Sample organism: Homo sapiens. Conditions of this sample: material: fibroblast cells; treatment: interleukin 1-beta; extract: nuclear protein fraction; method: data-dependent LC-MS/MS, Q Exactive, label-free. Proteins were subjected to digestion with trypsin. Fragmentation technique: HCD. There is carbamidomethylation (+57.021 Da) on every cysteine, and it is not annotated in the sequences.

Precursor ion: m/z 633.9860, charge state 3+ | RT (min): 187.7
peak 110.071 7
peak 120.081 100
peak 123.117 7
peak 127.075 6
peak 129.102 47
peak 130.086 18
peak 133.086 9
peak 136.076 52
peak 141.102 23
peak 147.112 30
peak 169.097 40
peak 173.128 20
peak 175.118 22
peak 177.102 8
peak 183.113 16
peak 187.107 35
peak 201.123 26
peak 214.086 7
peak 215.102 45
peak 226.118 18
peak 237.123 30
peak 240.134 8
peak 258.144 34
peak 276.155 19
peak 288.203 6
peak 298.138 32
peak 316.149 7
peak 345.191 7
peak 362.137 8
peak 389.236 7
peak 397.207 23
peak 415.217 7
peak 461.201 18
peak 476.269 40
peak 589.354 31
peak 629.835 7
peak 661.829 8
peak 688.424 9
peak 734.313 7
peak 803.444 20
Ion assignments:
mz,ion
147.112,y1 +K
276.155,y2 +E
389.236,y3 +I
476.269,y4 +S
589.354,y5 +I
688.424,y6 +V
803.444,y7 +D
661.829,y12++
215.102,b2 +VD
415.217,b4 +VT
129.102,y1-H2O
130.086,y1-NH3
258.144,y2-H2O
629.835,y12-CH4SO++
397.207,b4-H2O
187.107,a2
141.102,int(PA-CO)
169.097,int(PA)
173.128,int(VT-CO)
183.113,int(VT-H2O)
201.123,int(VT)
226.118,int(PAG)
298.138,int(DVT-H2O)
316.149,int(DVT)
362.137,int(M(ox)DV)
120.081,imm F
136.076,imm Y
Best candidate: VDVTYPAGFM(ox)DVISIEK (very high)
Mods: oxidation on M10
Precursor neutral mass: 1898.936 Da